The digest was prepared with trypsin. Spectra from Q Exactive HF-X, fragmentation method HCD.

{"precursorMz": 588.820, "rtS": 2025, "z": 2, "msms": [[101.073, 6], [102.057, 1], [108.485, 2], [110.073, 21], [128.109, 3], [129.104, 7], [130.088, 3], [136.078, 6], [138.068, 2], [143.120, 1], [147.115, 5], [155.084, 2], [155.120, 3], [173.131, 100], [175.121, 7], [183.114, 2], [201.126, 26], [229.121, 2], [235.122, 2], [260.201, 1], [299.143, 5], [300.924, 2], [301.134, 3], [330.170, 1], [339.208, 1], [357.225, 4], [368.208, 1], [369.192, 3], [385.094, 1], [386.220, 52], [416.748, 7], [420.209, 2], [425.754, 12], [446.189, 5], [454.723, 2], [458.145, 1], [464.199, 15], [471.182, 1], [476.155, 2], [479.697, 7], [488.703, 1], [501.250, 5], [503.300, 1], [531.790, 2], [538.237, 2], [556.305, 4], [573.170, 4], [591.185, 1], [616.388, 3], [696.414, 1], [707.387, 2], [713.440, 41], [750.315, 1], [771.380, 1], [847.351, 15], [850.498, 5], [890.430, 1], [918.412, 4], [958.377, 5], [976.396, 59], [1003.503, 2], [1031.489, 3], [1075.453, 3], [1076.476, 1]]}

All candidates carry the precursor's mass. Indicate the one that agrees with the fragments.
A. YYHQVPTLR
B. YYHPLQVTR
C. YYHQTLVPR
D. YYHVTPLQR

B. Matched b and y ions per candidate: 6 for A, 8 for B, 6 for C and 6 for D.

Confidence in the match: 99%
What each peak is:
  175.121 y1+
  503.300 y4+
  616.388 y5+
  713.440 y6+
  357.225 y6++
  850.498 y7+
  425.754 y7++
  464.199 b3+
  696.414 y6-NH3+
  416.748 y7-H2O++
  446.189 b3-H2O+
  299.143 a2+
  339.208 internal PLQ
  101.073 Imm-Q
  110.073 Imm-H
  136.078 Imm-Y